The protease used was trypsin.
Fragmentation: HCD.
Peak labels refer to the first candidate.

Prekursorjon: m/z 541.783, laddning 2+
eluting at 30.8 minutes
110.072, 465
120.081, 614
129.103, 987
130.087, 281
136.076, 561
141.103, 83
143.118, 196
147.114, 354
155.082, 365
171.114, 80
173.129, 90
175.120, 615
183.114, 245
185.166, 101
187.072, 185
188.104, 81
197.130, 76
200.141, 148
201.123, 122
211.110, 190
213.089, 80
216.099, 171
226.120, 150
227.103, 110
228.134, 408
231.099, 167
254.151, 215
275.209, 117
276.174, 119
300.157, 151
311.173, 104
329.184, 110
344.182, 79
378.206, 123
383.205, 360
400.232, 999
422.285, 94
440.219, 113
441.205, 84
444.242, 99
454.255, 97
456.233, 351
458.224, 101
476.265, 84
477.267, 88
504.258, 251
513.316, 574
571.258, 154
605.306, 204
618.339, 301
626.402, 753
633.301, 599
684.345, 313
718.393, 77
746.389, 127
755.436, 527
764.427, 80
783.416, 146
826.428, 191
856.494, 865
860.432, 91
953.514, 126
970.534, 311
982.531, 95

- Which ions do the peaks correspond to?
  175.120 y1 +R | 456.233 y4 +HGS | 571.258 y5 +D | 684.345 y6 +L | 783.416 y7 +V | 953.514 y9 +GL | 477.267 y9++ | 187.072 b2 +EG | 300.157 b3 +L | 383.205 y7-H2O++ | 746.389 b7-H2O | 110.072 imm(H)

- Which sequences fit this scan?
  #1 EGLVLDHGSR | 99%

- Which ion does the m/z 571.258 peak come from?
  It is y5 at m/z 571.258: the last 5 residues (DHGSR), charge 1+.

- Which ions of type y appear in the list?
  y1, y4, y5, y6, y7 and y9.

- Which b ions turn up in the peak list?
  b2 and b3.